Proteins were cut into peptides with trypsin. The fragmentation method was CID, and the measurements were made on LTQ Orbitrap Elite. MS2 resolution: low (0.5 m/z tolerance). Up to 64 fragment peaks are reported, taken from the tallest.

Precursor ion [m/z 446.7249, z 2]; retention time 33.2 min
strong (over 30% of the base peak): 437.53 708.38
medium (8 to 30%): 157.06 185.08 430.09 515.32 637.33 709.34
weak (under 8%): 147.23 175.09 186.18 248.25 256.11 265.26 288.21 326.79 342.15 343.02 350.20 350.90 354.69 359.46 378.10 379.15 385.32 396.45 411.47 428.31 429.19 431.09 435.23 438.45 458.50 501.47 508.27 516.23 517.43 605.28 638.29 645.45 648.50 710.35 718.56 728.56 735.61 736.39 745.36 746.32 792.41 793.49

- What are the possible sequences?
  ALAEEMTK (high)

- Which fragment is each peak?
  a2 (157.06), b2 (185.08), b3 (256.11), y6++ (354.69), precursor-H2O++ (437.53), y4 (508.27), y5 (637.33), y5 iso1 (638.29), y6 (708.38), y6 iso1 (709.34), b7 (746.32)